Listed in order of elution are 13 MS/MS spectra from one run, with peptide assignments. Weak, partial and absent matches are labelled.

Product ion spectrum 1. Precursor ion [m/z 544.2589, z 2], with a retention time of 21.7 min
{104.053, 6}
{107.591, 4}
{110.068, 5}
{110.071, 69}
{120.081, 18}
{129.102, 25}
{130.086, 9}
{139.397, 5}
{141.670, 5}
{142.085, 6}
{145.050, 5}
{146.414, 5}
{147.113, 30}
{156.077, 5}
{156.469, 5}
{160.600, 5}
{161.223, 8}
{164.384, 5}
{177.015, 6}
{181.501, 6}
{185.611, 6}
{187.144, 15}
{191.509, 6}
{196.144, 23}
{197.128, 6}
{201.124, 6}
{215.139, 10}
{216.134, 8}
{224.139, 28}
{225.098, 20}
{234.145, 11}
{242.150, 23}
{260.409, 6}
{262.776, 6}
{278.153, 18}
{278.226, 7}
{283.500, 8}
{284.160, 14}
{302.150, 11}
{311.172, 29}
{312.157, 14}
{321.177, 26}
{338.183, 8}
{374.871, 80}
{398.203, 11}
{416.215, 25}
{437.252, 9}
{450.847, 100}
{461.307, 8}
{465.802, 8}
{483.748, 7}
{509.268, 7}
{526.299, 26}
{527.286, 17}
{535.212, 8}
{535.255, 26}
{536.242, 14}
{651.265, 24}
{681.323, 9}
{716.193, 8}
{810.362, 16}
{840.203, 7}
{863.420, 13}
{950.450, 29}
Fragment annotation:
* 104.053 = immonium M
* 110.071 = immonium H
* 129.102 = y1-H2O
* 130.086 = y1-NH3
* 147.113 = y1
* 225.098 = b2
* 278.153 = y2
* 338.183 = b3
* 437.252 = b4
* 535.255 = p-H2O++
* 536.242 = y4
* 651.265 = y5
* 681.323 = b6
* 810.362 = b7
* 863.420 = y7
* 950.450 = y8
First choice: HSLVN[Deamidated]EEMK
Confidence: confident, 99%
Close rivals: nothing close

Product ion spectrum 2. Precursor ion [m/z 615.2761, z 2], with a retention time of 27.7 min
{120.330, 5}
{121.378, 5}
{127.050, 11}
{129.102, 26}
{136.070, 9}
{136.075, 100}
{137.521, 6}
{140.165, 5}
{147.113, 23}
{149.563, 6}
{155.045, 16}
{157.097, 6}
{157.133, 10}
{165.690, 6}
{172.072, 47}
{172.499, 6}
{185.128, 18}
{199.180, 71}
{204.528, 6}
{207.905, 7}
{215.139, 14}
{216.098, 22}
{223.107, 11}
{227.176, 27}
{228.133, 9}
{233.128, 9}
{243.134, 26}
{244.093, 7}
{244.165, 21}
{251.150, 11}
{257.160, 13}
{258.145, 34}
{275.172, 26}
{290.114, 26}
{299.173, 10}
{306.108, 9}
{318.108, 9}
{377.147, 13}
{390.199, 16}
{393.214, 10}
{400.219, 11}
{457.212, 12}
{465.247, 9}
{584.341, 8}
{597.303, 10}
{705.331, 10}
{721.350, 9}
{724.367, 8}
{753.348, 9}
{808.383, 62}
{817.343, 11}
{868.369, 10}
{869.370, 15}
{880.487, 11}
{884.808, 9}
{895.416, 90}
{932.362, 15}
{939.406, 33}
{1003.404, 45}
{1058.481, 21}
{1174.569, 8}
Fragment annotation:
* 129.102 = y1-H2O
* 136.075 = immonium Y
* 147.113 = y1
* 155.045 = b2-NH3
* 172.072 = b2
* 216.098 = DQ-CO internal
* 244.093 = DQ internal
* 257.160 = y2-H2O
* 258.145 = y2-NH3
* 275.172 = y2
* 306.108 = SW[Dioxidation] internal
* 318.108 = b3-NH3
* 390.199 = y3
* 721.350 = y5
* 808.383 = y6
* 895.416 = y7
* 1058.481 = y8
First choice: GNYSSW[Dioxidation]LDQK
Confidence: probable, 90%
Close rivals: nothing close

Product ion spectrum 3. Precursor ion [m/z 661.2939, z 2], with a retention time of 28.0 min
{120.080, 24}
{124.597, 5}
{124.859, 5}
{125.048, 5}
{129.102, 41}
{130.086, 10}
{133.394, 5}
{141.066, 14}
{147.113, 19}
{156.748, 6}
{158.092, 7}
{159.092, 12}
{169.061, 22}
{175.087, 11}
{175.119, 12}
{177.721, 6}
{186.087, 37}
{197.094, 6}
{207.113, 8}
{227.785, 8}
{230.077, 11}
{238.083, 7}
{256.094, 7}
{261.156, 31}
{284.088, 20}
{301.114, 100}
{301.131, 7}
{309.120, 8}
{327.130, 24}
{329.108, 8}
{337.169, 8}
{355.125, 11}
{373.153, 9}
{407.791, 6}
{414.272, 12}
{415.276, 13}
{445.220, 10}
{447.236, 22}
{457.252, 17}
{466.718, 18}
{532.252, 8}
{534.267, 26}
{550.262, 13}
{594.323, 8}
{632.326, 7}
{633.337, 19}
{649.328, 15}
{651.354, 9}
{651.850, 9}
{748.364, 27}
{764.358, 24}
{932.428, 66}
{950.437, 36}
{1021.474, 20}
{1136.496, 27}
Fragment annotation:
* 129.102 = y1-H2O
* 130.086 = y1-NH3
* 147.113 = y1
* 158.092 = a2
* 159.092 = immonium W
* 169.061 = b2-NH3
* 186.087 = b2
* 230.077 = ND internal
* 261.156 = y3
* 284.088 = b3-NH3
* 301.114 = b3
* 301.131 = WGG internal
* 355.125 = b4-NH3
* 447.236 = y4
* 466.718 = y8-H2O++
* 534.267 = y5
* 633.337 = y6
* 748.364 = y7
* 932.428 = y8-H2O
* 950.437 = y8
* 1021.474 = y9
* 1136.496 = y10
First choice: ANDAW[Oxidation]DVSWGGK
Confidence: possible, 60%
Close rivals: ANDAWDVSW[Oxidation]GGK - unlikely, 10%; none of these - unlikely, 30%
These differ only in where the modification sits.

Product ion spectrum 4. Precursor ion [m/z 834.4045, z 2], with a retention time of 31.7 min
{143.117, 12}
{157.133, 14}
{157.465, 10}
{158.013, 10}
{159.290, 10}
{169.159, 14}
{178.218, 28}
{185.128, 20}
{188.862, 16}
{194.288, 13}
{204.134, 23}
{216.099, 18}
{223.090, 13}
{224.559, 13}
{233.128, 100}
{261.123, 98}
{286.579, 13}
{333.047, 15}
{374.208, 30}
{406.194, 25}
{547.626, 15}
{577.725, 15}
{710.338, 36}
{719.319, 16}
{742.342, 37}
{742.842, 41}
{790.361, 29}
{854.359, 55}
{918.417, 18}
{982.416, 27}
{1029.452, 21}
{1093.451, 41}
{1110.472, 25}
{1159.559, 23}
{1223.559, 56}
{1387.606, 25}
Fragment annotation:
* 157.133 = a2
* 185.128 = b2
* 204.134 = y2
* 374.208 = PYL internal
* 406.194 = y4
* 710.338 = y13-CH4SO++
* 719.319 = y7-CH4SO
* 742.342 = y13++
* 742.842 = y13++ isotope
* 790.361 = y8-CH4SO
* 854.359 = y8
* 918.417 = y9-CH4SO
* 982.416 = y9
* 1093.451 = y10-NH3
* 1110.472 = y10
* 1159.559 = y11-CH4SO
* 1223.559 = y11
First choice: LAPYLQQATM[Oxidation]ESN[Deamidated]GK
Confidence: probable, 95%
Close rivals: nothing close

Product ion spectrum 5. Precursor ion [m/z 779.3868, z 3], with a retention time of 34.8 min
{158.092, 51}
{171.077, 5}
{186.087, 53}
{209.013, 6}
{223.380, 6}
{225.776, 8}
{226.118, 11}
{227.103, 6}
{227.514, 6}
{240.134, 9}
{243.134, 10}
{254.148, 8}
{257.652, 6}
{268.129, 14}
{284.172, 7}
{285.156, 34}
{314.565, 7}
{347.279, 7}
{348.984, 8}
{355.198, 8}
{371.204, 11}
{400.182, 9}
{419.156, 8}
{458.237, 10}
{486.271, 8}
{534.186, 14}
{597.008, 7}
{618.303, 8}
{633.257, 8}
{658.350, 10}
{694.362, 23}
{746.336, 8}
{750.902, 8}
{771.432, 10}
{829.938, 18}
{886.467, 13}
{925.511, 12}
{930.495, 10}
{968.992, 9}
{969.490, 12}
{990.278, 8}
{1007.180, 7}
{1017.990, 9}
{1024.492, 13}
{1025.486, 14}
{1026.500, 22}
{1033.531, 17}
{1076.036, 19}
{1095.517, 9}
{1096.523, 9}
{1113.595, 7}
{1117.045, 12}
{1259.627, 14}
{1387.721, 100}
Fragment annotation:
* 158.092 = a2
* 186.087 = b2
* 227.103 = PE internal
* 268.129 = b3-NH3
* 284.172 = y2
* 285.156 = b3
* 355.198 = PEK internal
* 371.204 = y3
* 400.182 = b4
* 458.237 = y4
* 658.350 = y6
* 694.362 = y12++
* 750.902 = y13++
* 771.432 = y7
* 829.938 = y15++
* 886.467 = y8
* 968.992 = y17++
* 969.490 = y17++ isotope
* 1017.990 = b19-H2O++
* 1026.500 = y18++
* 1033.531 = y9
* 1076.036 = y19++
* 1095.517 = b20++
* 1387.721 = y12
First choice: NAVDYN[Deamidated]GTIPEKFDLSISSHK
Confidence: confident, 98%
Close rivals: nothing close

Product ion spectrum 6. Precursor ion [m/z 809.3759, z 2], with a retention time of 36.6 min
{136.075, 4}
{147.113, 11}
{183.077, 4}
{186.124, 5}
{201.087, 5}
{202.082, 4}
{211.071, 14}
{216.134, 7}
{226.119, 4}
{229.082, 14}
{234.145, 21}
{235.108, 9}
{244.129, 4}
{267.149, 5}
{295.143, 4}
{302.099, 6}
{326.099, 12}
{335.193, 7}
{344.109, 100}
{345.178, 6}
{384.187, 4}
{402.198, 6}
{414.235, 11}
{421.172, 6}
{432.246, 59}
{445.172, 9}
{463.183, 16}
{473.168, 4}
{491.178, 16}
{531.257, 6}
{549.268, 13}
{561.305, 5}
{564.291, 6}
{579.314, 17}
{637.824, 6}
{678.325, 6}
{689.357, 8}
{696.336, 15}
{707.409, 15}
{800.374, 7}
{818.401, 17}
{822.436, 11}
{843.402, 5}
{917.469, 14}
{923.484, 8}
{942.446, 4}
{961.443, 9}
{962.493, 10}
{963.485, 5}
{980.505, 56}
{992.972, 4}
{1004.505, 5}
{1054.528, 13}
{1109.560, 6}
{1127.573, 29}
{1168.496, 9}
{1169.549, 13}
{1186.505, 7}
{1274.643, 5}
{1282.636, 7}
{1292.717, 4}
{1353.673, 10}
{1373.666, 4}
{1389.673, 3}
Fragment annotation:
* 147.113 = y1
* 201.087 = a2
* 211.071 = b2-H2O
* 216.134 = y2-H2O
* 229.082 = b2
* 234.145 = y2
* 244.129 = DK internal
* 267.149 = FF-CO internal
* 295.143 = FF internal
* 326.099 = b3-H2O
* 335.193 = y3
* 344.109 = b3
* 345.178 = TDK internal
* 402.198 = GTDK internal
* 414.235 = y4-H2O
* 421.172 = FGTD internal
* 432.246 = y4
* 463.183 = a4
* 473.168 = b4-H2O
* 491.178 = b4
* 561.305 = y5-H2O
* 564.291 = y10++
* 579.314 = y5
* 637.824 = y11++
* 707.409 = y6
* 800.374 = p-H2O++
* 822.436 = y7
* 923.484 = y8
* 962.493 = y9-H2O
* 963.485 = y9-NH3
* 980.505 = y9
* 1109.560 = y10-H2O
* 1127.573 = y10
* 1168.496 = b10-H2O
* 1186.505 = b10
* 1274.643 = y11
* 1389.673 = y12
First choice: [Acetyl]-ADDFFGTDKFPTSK
Confidence: probable, 85%
Close rivals: none of these - unlikely, 15%

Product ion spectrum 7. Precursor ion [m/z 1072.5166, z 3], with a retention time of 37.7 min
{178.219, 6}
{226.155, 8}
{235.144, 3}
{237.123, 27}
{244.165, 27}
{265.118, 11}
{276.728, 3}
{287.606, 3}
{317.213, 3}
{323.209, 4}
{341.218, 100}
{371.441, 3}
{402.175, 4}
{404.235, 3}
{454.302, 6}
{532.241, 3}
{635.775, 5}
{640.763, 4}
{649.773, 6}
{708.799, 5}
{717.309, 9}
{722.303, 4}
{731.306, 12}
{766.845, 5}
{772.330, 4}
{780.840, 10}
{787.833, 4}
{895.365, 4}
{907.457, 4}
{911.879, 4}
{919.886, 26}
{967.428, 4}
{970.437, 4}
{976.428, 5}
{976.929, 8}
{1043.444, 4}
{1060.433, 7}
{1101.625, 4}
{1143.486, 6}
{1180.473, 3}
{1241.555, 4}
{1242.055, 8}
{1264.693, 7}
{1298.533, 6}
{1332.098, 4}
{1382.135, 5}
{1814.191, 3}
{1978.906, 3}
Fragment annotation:
* 226.155 = y2-H2O
* 237.123 = a2
* 244.165 = y2
* 265.118 = b2
* 323.209 = y3-H2O
* 341.218 = y3
* 402.175 = THY internal
* 454.302 = y4
* 640.763 = b11-H2O++
* 649.773 = b11++
* 722.303 = b12-H2O++
* 731.306 = b12++
* 772.330 = b13-NH3++
* 780.840 = b13++
* 919.886 = b15++
* 967.428 = b16-H2O++
* 976.428 = b16++
* 976.929 = b16++ isotope
* 1060.433 = b9
* 1101.625 = y10
* 1143.486 = b19++
* 1241.555 = b21-H2O++
* 1242.055 = b21-H2O++ isotope
* 1264.693 = y11
* 1298.533 = b11
* 1332.098 = b22++
First choice: TYNN[Deamidated]GEKHDTHYVYDIYGNLTYVIPPK
Confidence: likely, 80%
Close rivals: TYN[Deamidated]NGEKHDTHYVYDIYGNLTYVIPPK - unlikely, 15%
These differ only in where the modification sits.

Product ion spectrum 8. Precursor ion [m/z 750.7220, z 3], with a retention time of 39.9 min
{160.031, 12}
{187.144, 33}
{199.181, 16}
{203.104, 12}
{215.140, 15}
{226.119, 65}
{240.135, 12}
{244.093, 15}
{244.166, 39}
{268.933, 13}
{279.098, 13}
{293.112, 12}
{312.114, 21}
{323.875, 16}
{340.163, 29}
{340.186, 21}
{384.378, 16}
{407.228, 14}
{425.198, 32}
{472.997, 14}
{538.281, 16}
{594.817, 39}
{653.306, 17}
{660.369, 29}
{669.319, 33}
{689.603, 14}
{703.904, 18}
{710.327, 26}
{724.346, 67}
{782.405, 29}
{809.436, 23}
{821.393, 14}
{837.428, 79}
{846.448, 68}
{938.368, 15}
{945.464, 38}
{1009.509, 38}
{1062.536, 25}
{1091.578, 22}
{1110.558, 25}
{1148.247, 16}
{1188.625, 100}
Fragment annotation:
* 226.119 = PQ internal
* 244.166 = y2
* 312.114 = b2
* 340.163 = QPGG internal
* 407.228 = y3
* 425.198 = b3
* 538.281 = b4
* 594.817 = y11++
* 653.306 = b5
* 724.346 = b6
* 809.436 = a7
* 837.428 = b7
* 1062.536 = b9
* 1091.578 = y10
* 1188.625 = y11
First choice: C[Propionamide]HILDALPQPGGQLSELYPK
Confidence: likely, 75%
Close rivals: none of these - unlikely, 25%

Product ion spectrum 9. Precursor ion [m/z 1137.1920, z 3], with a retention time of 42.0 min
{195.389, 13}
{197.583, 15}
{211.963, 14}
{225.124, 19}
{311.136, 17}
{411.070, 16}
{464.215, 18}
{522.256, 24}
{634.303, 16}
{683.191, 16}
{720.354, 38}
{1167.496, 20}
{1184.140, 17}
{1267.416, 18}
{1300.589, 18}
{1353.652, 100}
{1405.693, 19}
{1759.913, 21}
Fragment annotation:
* 225.124 = b2-NH3
* 522.256 = y4
* 634.303 = PMGGYK internal
* 720.354 = y6
* 1353.652 = y12
First choice: IQSGMADC[Carbamidomethyl]IIAGGAESMSYIPMGGYKPTPDYK with an M+1 precursor
Confidence: possible, 60%
Close rivals: none of these - possible, 40%

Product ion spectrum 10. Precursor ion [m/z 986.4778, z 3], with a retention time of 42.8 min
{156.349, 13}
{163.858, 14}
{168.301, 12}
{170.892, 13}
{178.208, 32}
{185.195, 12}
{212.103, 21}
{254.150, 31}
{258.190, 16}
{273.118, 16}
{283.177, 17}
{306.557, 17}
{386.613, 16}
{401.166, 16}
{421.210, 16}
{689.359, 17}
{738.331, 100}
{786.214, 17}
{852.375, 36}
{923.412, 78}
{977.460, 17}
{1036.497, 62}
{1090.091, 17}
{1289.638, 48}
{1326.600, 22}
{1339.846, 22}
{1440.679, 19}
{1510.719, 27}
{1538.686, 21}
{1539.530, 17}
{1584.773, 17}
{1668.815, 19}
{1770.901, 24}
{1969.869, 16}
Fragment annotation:
* 212.103 = NP internal
* 254.150 = PGV internal
* 421.210 = y3-H2O
* 738.331 = y6
* 852.375 = y7
* 923.412 = y8
* 1036.497 = y9
* 1289.638 = y12
* 1326.600 = b12
* 1510.719 = b14
First choice: GN[Deamidated]GASMYIRPFMIATGPGVIANPSDEYK
Confidence: likely, 80%
Close rivals: none of these - unlikely, 20%

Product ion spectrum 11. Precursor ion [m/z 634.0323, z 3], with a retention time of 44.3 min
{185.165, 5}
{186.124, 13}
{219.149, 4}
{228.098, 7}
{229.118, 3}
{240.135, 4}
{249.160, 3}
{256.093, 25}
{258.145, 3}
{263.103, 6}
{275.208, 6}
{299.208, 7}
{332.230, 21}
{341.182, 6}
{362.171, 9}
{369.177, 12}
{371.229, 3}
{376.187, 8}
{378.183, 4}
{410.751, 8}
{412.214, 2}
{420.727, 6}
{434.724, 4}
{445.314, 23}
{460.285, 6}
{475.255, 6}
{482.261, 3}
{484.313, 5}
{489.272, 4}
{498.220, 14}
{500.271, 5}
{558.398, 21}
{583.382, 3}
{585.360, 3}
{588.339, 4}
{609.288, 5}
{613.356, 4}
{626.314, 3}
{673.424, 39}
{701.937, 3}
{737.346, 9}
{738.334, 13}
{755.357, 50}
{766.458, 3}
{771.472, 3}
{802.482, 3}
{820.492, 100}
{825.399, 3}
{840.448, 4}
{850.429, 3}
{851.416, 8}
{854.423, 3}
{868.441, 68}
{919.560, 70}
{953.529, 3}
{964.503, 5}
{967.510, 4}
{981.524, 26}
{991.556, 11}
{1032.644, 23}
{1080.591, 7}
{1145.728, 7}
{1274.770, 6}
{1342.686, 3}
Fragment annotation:
* 186.124 = GK internal
* 228.098 = a2
* 229.118 = DL internal
* 240.135 = EK-H2O internal
* 256.093 = b2
* 258.145 = EK internal
* 263.103 = FD internal
* 275.208 = y2
* 299.208 = LGK internal
* 332.230 = y3
* 341.182 = a3
* 362.171 = VFD internal
* 369.177 = b3
* 371.229 = LEK internal
* 376.187 = FDI internal
* 378.183 = b6++
* 410.751 = y7++
* 434.724 = b7++
* 445.314 = y4
* 460.285 = y8++
* 475.255 = IVFD internal
* 482.261 = b8-H2O++
* 484.313 = KEII internal
* 489.272 = FDIL internal
* 498.220 = b4
* 500.271 = LEKE internal
* 558.398 = y5
* 609.288 = b5-NH3
* 626.314 = b5
* 673.424 = y6
* 701.937 = y12++
* 737.346 = b6-H2O
* 738.334 = b6-NH3
* 755.357 = b6
* 766.458 = y13++
* 802.482 = y7-H2O
* 820.492 = y7
* 840.448 = a7
* 850.429 = b7-H2O
* 851.416 = b7-NH3
* 868.441 = b7
* 919.560 = y8
* 953.529 = a8
* 964.503 = b8-NH3
* 981.524 = b8
* 1032.644 = y9
* 1080.591 = b9
* 1145.728 = y10
* 1274.770 = y11
* 1342.686 = b11
First choice: [Delta:H(2)C(2)]-NDLEKEIIVFDILGKK
Confidence: probable, 90%
Close rivals: nothing close

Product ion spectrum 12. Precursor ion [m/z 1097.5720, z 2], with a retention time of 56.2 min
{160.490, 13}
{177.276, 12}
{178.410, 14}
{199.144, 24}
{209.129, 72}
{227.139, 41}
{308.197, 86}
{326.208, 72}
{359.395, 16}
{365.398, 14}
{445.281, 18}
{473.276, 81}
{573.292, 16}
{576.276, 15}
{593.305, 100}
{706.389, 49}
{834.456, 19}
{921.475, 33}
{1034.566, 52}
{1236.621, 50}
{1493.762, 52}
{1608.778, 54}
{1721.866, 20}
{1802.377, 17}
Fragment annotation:
* 199.144 = a2
* 209.129 = b2-H2O
* 227.139 = b2
* 308.197 = b3-H2O
* 326.208 = b3
* 445.281 = a4
* 473.276 = b4
* 576.276 = y5-NH3
* 593.305 = y5
* 706.389 = y6
* 834.456 = y7
* 921.475 = y8
* 1034.566 = y9
* 1236.621 = y11
* 1493.762 = y14
* 1608.778 = y15
* 1721.866 = y16
First choice: [Delta:H(2)C(2)]-VTVFIDGSLSDLSQLPSSFR
Confidence: probable, 90%
Close rivals: nothing close

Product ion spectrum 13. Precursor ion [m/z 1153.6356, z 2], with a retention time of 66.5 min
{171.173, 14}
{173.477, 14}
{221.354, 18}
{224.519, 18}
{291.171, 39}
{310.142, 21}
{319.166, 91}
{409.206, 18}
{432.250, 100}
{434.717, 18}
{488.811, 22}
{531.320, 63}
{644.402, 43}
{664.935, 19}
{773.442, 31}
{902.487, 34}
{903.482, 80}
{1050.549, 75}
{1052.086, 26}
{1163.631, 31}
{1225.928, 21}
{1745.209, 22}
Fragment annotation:
* 291.171 = a2
* 319.166 = b2
* 432.250 = b3
* 531.320 = b4
* 644.402 = b5
* 773.442 = b6
* 902.487 = b7
* 903.482 = y9
* 1050.549 = y10
* 1163.631 = y11
First choice: [Acetyl]-IYLVLEELQLFPETVAATSK
Confidence: possible, 40%
Close rivals: none of these - possible, 60%

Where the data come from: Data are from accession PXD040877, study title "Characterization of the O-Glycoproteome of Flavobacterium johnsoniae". The sample was sourced from Flavobacterium johnsoniae UW101. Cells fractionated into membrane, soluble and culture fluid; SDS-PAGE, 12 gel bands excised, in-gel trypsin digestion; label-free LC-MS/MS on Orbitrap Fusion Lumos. The sample: strain: UW101; extract: SDS-PAGE gel bands, trypsin digest. Digested with trypsin. The instrument was Orbitrap Fusion Lumos.